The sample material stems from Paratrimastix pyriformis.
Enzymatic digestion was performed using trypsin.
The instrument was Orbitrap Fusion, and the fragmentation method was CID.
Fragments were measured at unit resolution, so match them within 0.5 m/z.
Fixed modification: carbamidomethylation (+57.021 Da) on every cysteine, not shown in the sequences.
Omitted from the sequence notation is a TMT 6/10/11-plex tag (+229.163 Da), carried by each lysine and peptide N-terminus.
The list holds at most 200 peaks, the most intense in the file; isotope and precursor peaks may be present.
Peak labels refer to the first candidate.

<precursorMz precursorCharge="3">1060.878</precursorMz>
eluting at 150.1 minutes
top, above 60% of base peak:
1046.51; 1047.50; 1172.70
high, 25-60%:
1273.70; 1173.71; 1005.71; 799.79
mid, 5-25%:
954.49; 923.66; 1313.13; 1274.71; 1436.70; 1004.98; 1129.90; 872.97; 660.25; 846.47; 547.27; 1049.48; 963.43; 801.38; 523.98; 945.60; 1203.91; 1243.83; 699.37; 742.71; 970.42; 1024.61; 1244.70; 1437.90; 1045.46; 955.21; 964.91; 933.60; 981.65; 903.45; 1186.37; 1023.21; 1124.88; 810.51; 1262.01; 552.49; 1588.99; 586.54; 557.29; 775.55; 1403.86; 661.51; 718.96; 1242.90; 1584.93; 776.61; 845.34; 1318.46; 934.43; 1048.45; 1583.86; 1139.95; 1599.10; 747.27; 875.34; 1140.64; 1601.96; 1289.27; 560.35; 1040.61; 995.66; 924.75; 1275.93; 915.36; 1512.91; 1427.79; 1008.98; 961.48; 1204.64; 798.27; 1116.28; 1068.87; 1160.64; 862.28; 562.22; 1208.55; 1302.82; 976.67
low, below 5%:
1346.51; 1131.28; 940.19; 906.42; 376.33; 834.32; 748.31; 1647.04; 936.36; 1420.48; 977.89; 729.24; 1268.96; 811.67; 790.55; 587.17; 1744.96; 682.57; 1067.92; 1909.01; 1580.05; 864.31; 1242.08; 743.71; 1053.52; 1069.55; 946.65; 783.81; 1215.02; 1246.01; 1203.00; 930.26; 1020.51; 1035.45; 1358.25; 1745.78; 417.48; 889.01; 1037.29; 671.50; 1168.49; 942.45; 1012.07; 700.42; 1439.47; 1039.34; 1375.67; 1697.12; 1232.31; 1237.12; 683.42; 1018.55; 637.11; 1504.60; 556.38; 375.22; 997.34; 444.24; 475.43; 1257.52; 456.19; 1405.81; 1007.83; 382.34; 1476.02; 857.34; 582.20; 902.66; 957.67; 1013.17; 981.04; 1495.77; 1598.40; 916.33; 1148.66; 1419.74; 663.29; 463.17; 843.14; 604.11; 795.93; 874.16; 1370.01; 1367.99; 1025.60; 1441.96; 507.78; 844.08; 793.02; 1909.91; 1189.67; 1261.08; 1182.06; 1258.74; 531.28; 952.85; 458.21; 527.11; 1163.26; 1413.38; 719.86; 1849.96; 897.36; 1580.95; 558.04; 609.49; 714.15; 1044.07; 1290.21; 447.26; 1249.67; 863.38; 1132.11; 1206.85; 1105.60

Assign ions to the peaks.
1046.51 b8, 1047.50 b8 isotope, 1172.70 y11, 1273.70 y12, 1173.71 y11 isotope, 799.79 b14(2+), 954.49 b16(2+), 1274.71 y12 isotope, 1436.70 y13, 1004.98 b17(2+), 872.97 b15(2+), 660.25 b5 or y6, 846.47 y8, 547.27 y5, 523.98 b8(2+), 945.60 b16-H2O(2+), 1203.91 b21(2+), 970.42 y18(2+), 933.60 b7, 1124.88 y21(2+), 775.55 y7, 1403.86 b25(2+), 718.96 y13(2+), 1242.90 b10, 1584.93 y14 isotope, 934.43 b7 isotope, 1583.86 y14, 1427.79 b12, 1744.96 b15, 1745.78 b15 isotope, 375.22 y3

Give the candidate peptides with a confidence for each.
SGASQSWIPVGQGLFYTPTQADIGDSIR
Reliability: almost certain, 99%

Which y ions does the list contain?
y3, y5, y7, y8, y11, y12, y13, y14, y18 and y21.